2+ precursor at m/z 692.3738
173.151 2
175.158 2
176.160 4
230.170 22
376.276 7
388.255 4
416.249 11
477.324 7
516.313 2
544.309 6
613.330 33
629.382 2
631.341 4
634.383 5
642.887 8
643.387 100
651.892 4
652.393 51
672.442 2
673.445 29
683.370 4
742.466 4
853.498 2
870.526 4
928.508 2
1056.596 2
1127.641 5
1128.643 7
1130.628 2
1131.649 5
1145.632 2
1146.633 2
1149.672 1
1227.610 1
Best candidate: [+229.1629]-WQS[+79.9663]PVTK[+229.1629]
Probability correct: 99%
Chemical formula: C55[13C]8H101N12[15N]2O18P
Monoisotopic mass: 1382.7365 Da
Mass error: -2.5 ppm
Explained intensity: 67%
Bonds covered: 5 of 6
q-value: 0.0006
Protein match: Serine/arginine repetitive matrix protein 1 (Srrm1, Q52KI8)
Protein positions: 548-554
Neutral mass: 1382.733 Da
Peak annotations: 230.170 -> tag ion | 376.276 -> y1 | 388.255 -> a1 | 416.249 -> b1 | 477.324 -> y2 | 516.313 -> a2 | 544.309 -> b2 | 613.330 -> b3-H3PO4 | 643.387 -> precursor-H3PO4(2+) | 673.445 -> y4 | 683.370 -> precursor-H2O(2+) | 742.466 -> y5-H3PO4 | 870.526 -> y6-H3PO4

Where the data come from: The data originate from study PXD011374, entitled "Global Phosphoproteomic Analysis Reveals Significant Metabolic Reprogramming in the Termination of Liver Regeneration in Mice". Derived from Mus musculus. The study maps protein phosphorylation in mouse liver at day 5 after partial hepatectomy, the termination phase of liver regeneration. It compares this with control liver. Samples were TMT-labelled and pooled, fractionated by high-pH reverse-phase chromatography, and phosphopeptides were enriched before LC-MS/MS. Sample details: material: liver; extract: phosphopeptides (IMAC enrichment). Protease for the digest: trypsin. Spectra from Q Exactive Plus, fragmentation method HCD.